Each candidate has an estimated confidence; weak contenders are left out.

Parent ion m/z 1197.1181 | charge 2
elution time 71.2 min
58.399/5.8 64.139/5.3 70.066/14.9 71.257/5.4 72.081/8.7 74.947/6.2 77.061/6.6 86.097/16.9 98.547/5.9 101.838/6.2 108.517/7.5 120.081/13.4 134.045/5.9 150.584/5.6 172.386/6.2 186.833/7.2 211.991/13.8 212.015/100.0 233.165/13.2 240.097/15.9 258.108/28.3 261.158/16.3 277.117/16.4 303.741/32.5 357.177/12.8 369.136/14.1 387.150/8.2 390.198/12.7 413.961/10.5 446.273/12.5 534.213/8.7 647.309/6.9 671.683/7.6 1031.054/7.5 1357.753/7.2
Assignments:
m/z 446.273: y4
m/z 261.158: b2
m/z 390.198: b3
m/z 647.309: b5
m/z 233.165: a2
m/z 357.177: int. QEV
m/z 387.150: int. EQE
m/z 70.066: immonium P
m/z 72.081: immonium V
m/z 86.097: immonium L/I
m/z 120.081: immonium F
Proposed sequence: LFEQEVPEVYDGTVEIVSIAR, 60%; else another sequence or form, 40%
Observed mass: 2392.222 Da

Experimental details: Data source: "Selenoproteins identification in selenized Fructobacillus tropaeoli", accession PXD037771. Biological source: Fructobacillus tropaeoli. Sample details: strain: CRL 2034; material: cell-free extract; medium: MRSf; time: 24 h growth; extract: size-exclusion chromatography selenium peak fraction, trypsin digest. Peptides were produced with trypsin as the protease. Acquisition details: instrument Q Exactive HF, fragmentation HCD.